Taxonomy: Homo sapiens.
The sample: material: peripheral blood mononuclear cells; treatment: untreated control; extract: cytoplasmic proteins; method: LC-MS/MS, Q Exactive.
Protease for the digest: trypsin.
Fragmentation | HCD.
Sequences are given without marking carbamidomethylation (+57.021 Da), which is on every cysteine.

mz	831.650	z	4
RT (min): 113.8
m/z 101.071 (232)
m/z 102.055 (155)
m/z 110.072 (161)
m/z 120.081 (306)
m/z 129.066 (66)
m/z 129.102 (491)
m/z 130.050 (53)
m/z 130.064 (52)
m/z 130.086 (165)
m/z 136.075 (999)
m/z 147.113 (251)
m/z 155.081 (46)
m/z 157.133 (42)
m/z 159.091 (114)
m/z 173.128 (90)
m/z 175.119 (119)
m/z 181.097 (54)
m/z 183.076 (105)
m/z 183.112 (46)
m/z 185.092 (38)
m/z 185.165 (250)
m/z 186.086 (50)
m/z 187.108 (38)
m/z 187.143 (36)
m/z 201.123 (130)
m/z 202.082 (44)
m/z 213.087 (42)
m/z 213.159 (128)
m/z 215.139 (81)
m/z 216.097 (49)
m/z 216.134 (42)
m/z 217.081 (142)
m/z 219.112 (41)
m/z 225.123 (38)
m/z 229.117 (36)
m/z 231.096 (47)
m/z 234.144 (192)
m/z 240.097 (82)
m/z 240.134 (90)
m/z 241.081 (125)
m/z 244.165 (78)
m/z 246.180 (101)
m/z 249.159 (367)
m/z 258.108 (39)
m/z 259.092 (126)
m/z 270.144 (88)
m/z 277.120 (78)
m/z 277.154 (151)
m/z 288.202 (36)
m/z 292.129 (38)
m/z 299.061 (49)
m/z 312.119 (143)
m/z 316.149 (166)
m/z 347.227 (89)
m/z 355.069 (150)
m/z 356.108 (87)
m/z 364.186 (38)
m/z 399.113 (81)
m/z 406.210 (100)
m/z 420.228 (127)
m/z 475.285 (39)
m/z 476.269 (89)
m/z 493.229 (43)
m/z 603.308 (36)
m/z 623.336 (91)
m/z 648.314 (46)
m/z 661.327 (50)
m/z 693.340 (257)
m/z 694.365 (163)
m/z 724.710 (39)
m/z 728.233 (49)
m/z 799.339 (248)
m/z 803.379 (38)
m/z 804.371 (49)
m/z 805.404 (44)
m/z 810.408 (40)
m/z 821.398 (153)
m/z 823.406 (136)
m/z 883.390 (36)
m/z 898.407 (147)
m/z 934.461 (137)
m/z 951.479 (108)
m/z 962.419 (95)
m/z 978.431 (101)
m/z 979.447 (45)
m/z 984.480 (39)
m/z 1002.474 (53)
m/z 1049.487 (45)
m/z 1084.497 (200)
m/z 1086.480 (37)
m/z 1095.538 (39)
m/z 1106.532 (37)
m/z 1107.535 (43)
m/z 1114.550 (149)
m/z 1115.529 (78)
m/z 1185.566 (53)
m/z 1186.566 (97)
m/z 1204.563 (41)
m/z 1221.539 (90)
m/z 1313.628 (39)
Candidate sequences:
1) YLSEVASGDNKQTTVSNSQQAYQEAFEISK isolated at M+1 - very likely
Modifications: none
Elemental formula: C142H220N38O54
Intensity explained: 46%
Protein: 14-3-3 protein beta/alpha (YWHAB, P31946)
Protein positions: 130-159
Neutral mass: 3322.571 Da (M+1 peak)
Annotated peaks:
  101.071 immonium Q
  102.055 immonium E
  120.081 immonium F
  129.102 y_1-H2O
  130.086 y_1-NH3
  136.075 immonium Y
  147.113 y_1
  216.097 internal ASG
  216.134 y_2-H2O
  234.144 y_2
  249.159 a_2
  277.154 b_2
  316.149 internal SEV
  347.227 y_3
  364.186 b_3
  476.269 y_4
  493.229 b_4
  623.336 y_5
  648.314 y_11-H2O++
  694.365 y_6
  805.404 y_7-H2O
  823.406 y_7
  934.461 y_8-NH3
  951.479 y_8
  1114.550 y_9
  1185.566 y_10
  1186.566 b_22++
  1313.628 y_11